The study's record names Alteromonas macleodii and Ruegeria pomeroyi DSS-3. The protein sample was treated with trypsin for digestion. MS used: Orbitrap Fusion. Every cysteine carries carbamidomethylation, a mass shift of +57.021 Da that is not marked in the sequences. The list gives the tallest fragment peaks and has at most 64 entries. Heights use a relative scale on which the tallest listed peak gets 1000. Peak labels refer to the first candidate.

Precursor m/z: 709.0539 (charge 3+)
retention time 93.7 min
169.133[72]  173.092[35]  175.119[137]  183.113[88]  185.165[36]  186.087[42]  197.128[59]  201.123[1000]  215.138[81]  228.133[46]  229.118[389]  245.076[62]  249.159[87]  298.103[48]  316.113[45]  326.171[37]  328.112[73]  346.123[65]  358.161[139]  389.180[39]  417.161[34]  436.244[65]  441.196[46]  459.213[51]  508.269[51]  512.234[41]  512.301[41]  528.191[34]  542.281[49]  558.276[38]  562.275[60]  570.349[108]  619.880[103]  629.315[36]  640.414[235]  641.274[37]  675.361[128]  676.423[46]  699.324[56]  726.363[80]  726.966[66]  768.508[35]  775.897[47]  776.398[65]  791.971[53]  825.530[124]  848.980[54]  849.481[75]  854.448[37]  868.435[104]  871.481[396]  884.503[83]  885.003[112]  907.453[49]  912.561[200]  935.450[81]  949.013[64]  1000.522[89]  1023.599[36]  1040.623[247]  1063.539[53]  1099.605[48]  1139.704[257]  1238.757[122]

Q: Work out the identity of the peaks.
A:
175.119: y1 +R
640.414: y6
768.508: y7 +K
825.530: y8 +G
912.561: y9 +S
1040.623: y10 +Q
570.349: y11²⁺ +V
1238.757: y12 +V
619.880: y12²⁺
676.423: y13²⁺ +L
848.980: y16²⁺ +DET
884.503: y17²⁺ +A
229.118: b2 +DL
358.161: b3 +E
1023.599: y10-NH3
512.301: y10-NH3²⁺
868.435: b17-NH3²⁺
201.123: a2
169.133: internal PV-CO
197.128: internal PV
215.138: internal TL
228.133: internal VQ
245.076: internal DE
298.103: internal EAD-H2O
316.113: internal EAD
328.112: internal DET-H2O
346.123: internal DET
417.161: internal ADET
849.481: y16²⁺ M+1
885.003: y17²⁺ M+1

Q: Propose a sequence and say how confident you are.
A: DLEADETLVVQSGKPVAVVR, very strong
Another precursor seems to contribute: RPNEAMHVKPYGAVGQVEPVLCNLR, 4+, precursor 709.37. Ions: y4 562.275, y5 675.361, b6 699.324, y7 871.481, b8 935.450, y8 1000.522, b9 1063.539